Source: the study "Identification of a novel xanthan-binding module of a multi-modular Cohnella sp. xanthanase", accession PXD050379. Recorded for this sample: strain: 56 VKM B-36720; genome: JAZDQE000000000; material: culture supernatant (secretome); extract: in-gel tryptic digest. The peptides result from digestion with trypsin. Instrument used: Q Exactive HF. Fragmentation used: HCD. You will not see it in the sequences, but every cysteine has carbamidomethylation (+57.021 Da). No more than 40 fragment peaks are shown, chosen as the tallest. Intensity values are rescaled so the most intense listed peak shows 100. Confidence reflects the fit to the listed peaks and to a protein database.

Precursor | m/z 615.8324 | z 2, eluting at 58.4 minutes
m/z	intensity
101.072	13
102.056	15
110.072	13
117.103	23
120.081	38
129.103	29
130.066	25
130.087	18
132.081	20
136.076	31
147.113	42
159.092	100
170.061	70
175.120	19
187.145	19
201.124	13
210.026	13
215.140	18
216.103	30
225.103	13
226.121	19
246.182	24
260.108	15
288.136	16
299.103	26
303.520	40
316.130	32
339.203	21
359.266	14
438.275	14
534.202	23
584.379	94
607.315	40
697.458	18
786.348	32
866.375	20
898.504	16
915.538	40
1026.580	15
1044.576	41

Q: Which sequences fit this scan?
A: WEW(diox)LPQLVK, 90%

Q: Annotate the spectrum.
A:
ion	m/z
y1 +K	147.11
y2 +V	246.18
y3 +L	359.27
y5 +PQ	584.38
y6 +L	697.46
y7 +W(diox)	915.54
y8 +E	1044.58
b2 +WE	316.13
b3 +W(diox)	534.20
y1-H2O	129.10
y1-NH3	130.09
y7-NH3	898.50
a2	288.14
precursor-NH3^2+	607.32
internal PQ	226.12
internal LPQ	339.20
internal PQLV	438.28
imm. Q	101.07
imm. E	102.06
imm. W	159.09

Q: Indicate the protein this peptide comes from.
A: Gfo/Idh/MocA family oxidoreductase (KB449_25270, A0ABT6TN53, Cohnella hashimotonis), residues 131 to 139.

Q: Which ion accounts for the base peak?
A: The annotation at m/z 159.092 is imm. W, which stands for the immonium ion of tryptophan.